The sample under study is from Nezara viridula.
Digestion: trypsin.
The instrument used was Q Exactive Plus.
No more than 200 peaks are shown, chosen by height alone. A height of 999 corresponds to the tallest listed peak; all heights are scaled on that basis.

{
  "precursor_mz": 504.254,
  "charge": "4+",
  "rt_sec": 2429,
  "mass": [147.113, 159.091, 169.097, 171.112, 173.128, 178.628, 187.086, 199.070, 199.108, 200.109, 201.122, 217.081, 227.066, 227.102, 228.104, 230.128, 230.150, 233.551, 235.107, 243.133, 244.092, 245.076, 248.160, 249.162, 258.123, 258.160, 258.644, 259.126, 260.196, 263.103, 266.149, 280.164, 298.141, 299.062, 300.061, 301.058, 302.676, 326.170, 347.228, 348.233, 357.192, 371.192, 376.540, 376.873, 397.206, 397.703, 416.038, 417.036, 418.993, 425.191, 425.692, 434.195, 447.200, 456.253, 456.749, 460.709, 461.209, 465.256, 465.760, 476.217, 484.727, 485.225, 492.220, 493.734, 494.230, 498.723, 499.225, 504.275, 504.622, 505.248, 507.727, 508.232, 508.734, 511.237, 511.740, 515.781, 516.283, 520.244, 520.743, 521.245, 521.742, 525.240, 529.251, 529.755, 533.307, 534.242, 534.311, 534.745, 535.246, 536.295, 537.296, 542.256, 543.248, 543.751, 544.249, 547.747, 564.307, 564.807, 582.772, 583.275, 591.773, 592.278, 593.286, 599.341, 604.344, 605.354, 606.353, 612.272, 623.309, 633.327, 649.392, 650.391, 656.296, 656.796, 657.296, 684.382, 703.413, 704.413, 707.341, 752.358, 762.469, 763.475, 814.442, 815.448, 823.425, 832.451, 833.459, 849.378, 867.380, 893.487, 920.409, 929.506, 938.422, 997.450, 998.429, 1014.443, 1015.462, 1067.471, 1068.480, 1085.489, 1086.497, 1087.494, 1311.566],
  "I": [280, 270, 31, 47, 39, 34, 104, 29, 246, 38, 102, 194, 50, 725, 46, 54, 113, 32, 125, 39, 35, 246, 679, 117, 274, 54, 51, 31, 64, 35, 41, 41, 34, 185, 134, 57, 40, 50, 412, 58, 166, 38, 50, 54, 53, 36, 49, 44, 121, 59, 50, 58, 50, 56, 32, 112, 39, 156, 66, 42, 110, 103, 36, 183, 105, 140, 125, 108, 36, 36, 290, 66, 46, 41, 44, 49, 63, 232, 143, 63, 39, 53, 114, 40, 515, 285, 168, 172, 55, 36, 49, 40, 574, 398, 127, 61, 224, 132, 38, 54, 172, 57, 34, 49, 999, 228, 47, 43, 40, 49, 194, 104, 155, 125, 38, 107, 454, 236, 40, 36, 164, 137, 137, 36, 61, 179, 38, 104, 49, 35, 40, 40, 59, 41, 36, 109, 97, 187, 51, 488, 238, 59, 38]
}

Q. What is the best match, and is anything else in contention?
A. EKDHIEDFAPEVAWVTK
ID confidence: 0.99

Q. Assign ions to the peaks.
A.
mz,ion
147.113,y1
159.091,W immonium
169.097,int(AP)
171.112,int(VA)
173.128,int(VT-CO)
187.086,b3^2
199.108,int(PE-CO)
200.109,int(PE-CO) isotope
201.122,int(VT)
217.081,int(ED-CO)
227.066,int(ED-H2O)
227.102,int(PE)
228.104,int(PE) isotope
230.128,int(AW-CO)
230.150,a2
235.107,int(DF-CO)
243.133,int(IE)
245.076,int(ED)
248.160,y2
249.162,y2 isotope
258.123,int(AW)
258.644,y4-NH3^2
259.126,int(AW) isotope
263.103,int(DF)
298.141,int(APE)
302.676,y5^2
326.170,int(PEV)
347.228,y3
348.233,y3 isotope
357.192,int(VAW)
397.206,int(APEV)
425.191,b7-H2O^2
425.692,b7-H2O^2 isotope
434.195,b7^2
456.253,y8-H2O^2
456.749,y8-NH3^2
465.256,y8^2
465.760,y8^2 isotope
492.220,b4-H2O
498.723,b8-H2O^2
499.225,b8-H2O^2 isotope
507.727,b8^2
508.232,b8^2 isotope
508.734,b8^2 2nd isotope
516.283,y4-NH3
533.307,y4
534.242,b9-H2O^2
534.311,y4 isotope
534.745,b9-H2O^2 isotope
535.246,b9-H2O^2 2nd isotope
543.248,b9^2
543.751,b9^2 isotope
544.249,b9^2 2nd isotope
582.772,b10-H2O^2
583.275,b10-H2O^2 isotope
591.773,b10^2
592.278,b10^2 isotope
604.344,y5
623.309,b5
656.296,b11^2
656.796,b11^2 isotope
657.296,b11^2 2nd isotope
703.413,y6
704.413,y6 isotope
752.358,b6
814.442,y7-H2O
815.448,y7-H2O isotope
832.451,y7
833.459,y7 isotope
849.378,b7-H2O
867.380,b7
929.506,y8
1014.443,b8
1067.471,b9-H2O
1068.480,b9-H2O isotope
1085.489,b9
1086.497,b9 isotope
1087.494,b9 2nd isotope
1311.566,b11

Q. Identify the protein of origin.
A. Prolyl-tRNA synthetase (NEZAVI_LOCUS3256, A0A9P0H018), residues 1291 to 1307.